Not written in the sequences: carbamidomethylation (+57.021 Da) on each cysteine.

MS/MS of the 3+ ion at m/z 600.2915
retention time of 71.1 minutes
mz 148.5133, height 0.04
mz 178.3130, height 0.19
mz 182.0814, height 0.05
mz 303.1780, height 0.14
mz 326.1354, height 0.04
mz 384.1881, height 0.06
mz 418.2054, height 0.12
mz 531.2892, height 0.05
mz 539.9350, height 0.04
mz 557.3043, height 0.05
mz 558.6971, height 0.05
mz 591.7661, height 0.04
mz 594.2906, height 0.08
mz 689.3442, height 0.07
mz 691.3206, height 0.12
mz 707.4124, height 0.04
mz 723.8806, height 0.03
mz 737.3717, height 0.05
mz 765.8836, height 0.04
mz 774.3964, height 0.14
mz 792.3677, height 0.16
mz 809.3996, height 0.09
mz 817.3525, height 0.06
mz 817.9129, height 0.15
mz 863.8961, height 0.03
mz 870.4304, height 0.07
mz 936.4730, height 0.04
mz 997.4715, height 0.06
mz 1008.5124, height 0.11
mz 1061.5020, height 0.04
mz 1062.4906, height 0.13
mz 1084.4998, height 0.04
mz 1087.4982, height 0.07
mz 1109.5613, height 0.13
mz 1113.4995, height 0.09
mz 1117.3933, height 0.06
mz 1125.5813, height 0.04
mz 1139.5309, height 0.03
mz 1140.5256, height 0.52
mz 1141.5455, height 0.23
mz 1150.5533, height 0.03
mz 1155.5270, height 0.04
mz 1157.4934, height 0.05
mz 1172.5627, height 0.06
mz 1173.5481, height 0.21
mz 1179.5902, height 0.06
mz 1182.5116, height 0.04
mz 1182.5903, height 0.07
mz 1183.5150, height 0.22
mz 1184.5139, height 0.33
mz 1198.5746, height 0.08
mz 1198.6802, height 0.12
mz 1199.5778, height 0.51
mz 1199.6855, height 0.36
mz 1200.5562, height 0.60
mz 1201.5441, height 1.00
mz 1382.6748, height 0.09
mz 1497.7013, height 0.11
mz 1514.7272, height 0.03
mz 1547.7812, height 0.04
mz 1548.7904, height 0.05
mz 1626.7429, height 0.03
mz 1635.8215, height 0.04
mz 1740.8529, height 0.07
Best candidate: REDLCTKTENLLGSY
Chance of being right: 0.99
Competing matches: none in contention
Mods: only the fixed ones
Monoisotopic mass: 1797.8567 Da
Mass error: -2.2 ppm
Bond coverage: 11 of 14
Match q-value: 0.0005
Protein match: Proteasome activator complex subunit 1 (PSME1, Q06323)
Precursor neutral mass: 1797.853 Da
Residues whose order the peaks leave open: K7-E9, N10-L11
Identified fragments: 182.0814 y1 | 303.1780 c2 | 326.1354 y3 | 418.2054 c3 | 531.2892 c4 | 594.2906 precursor-H2O+++ | 689.3442 c11++ | 691.3206 c5 | 737.3717 b12++ | 765.8836 b13++ | 774.3964 c13++ | 792.3677 c6 | 809.3996 b14++ | 817.9129 c14++ | 1008.5124 z9 | 1109.5613 z10 | 1125.5813 y10 | 1150.5533 c9 | 1382.6748 z12 | 1497.7013 z13 | 1547.7812 c13 | 1548.7904 c13 isotope | 1626.7429 z14

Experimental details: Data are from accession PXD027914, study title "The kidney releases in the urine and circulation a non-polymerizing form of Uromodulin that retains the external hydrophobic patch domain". Taxonomy: Homo sapiens. The sample: method: Orbitrap Fusion Lumos, chymotrypsin digest, EThcD. The protein sample was treated with chymotrypsin for digestion. The fragmentation method was EThcD.